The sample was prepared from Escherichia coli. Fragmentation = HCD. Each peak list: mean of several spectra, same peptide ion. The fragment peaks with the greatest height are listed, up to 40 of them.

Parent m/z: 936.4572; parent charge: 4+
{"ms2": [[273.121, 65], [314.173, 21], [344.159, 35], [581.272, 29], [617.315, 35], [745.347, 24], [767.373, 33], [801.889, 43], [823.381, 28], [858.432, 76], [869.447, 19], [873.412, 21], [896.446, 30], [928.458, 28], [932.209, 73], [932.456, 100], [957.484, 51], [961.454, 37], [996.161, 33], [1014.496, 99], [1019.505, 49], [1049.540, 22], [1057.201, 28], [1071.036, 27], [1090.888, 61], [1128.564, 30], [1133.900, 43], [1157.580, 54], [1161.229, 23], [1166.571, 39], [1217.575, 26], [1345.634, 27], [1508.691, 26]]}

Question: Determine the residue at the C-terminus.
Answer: Arginine, R.

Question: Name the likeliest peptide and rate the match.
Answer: SGQAETLADHEGRHLLPSVVHYQQQGHSVGYDAR
P(correct): 0.99
Runners-up: none

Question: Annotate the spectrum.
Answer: 273.121 (b3), 344.159 (b4), 581.272 (y5), 745.347 (b14++), 767.373 (y7), 801.889 (b15++), 823.381 (y14++), 858.432 (b16++), 932.209 (p-NH3++++), 932.456 (p-NH3++++ M+1), 957.484 (y25+++), 961.454 (y9), 1014.496 (y18++), 1019.505 (y27+++), 1049.540 (b20++), 1057.201 (y28+++), 1071.036 (y19++), 1090.888 (y29+++), 1133.900 (y30+++), 1157.580 (y31+++), 1166.571 (b32+++), 1217.575 (y11), 1345.634 (y12), 1508.691 (y13)